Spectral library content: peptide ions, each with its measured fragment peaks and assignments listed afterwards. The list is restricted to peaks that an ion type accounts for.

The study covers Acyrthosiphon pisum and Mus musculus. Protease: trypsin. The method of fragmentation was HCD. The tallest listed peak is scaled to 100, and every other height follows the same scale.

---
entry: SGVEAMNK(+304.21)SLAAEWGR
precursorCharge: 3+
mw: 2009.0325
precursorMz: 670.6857
peak_list:
  158.092: 3  # y_1-NH3
  159.092: 6  # imm. W
  173.128: 3  # internal SL-CO
  175.119: 9  # y_1
  201.123: 2  # internal SL
  226.119: 22  # b_3-H2O
  232.140: 5  # y_2
  246.091: 2  # internal MN
  272.160: 2  # internal SLA
  305.215: 3  # whole tag
  401.193: 6  # y_3-NH3
  418.220: 22  # y_3
  520.341: 9  # internal K(+304.21)S
  547.262: 8  # y_4
  552.788: 4  # b_8-NH3^2
  595.812: 9  # b_9-H2O^2
  604.817: 8  # b_9^2
  618.299: 22  # y_5
  665.010: 5  # parent-NH3^3
  689.336: 50  # y_6
  802.420: 53  # y_7
  871.442: 7  # y_8-H2O
  889.452: 100  # y_8
ID confidence: confident

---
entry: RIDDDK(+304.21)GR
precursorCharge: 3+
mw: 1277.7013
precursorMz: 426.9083
peak_list:
  112.087: 45  # imm. R-NH3
  157.108: 25  # y_1-H2O
  158.092: 39  # y_1-NH3
  175.119: 82  # y_1
  305.215: 27  # whole tag
  332.725: 45  # y_3^2
  368.193: 12  # b_3-NH3
  385.220: 51  # b_3
  390.239: 23  # y_4^2
  421.232: 16  # parent-NH3^3
  447.752: 17  # y_5^2
  483.220: 23  # b_4-NH3
  500.247: 73  # b_4
  505.266: 15  # y_6^2
  598.247: 30  # b_5-NH3
  615.274: 100  # b_5
ID confidence: confident

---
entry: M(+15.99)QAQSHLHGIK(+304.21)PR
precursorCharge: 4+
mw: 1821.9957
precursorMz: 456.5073
peak_list:
  110.071: 72  # imm. H
  175.119: 10  # y_1
  197.103: 6  # internal SH-CO
  200.103: 10  # internal QA
  212.103: 8  # b_2-CH4SO
  223.155: 8  # internal HL-CO
  225.098: 16  # internal SH
  251.150: 10  # internal HL
  255.145: 10  # y_2-NH3
  259.075: 6  # b_2-NH3
  272.172: 14  # y_2
  276.101: 7  # b_2
  305.214: 5  # whole tag
  337.884: 21  # y_6^3
  338.183: 7  # internal SHL
  352.741: 6  # y_3^2
  375.579: 6  # y_7^3
  421.265: 21  # y_8^3
  437.793: 67  # y_5^2
  450.276: 20  # y_9^3
  506.323: 100  # y_6^2
  516.641: 20  # y_11^3
  562.865: 56  # y_7^2
  603.415: 5  # internal GIK(+304.21)
  631.394: 17  # y_8^2
  674.910: 31  # y_9^2
  874.579: 12  # y_5
  1011.638: 9  # y_6
ID confidence: confident